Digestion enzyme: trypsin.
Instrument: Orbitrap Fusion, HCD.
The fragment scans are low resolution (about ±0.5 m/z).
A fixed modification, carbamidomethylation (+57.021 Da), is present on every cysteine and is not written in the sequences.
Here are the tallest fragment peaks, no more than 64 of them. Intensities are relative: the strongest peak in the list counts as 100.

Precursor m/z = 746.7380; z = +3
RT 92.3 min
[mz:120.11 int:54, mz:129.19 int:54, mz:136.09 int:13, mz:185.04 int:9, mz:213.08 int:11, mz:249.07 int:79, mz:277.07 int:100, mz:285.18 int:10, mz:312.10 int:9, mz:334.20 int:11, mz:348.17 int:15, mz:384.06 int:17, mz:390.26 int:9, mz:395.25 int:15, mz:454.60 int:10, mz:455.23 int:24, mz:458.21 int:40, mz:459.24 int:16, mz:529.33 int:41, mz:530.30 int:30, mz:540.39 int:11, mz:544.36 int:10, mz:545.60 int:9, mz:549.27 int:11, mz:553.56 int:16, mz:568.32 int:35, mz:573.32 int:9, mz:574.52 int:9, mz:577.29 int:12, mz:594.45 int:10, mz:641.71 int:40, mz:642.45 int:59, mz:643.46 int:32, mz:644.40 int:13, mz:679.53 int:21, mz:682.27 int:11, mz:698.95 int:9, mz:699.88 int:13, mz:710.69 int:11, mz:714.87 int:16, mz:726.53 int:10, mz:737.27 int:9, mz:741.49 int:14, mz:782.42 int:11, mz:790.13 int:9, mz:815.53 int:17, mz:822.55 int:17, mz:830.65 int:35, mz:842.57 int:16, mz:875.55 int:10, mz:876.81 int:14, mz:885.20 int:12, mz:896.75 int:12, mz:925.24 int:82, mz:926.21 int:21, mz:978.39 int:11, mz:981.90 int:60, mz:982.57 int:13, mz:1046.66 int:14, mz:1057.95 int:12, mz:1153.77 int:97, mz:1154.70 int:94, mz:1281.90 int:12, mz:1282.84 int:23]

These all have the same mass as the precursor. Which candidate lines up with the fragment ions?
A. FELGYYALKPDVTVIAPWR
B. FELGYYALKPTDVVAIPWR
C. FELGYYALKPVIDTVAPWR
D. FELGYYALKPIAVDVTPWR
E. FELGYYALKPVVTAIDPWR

FELGYYALKPDVTVIAPWR (A).

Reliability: 99%
Identified fragments: Imm-F (120.11); Imm-Y (136.09); a2 (249.07); b2 (277.07); b3 (390.26); y3 (458.21); y3 isotope (459.24); y4 (529.33); y10++ (577.29); y11++ (641.71); y5 (642.45); y5 isotope (643.46); b12++ (698.95); y6 (741.49); b14-H2O++ (790.13); y7 (842.57); y15++ (896.75); y16++ (925.24); y17++ (981.90); y10 (1153.77); y11 (1281.90)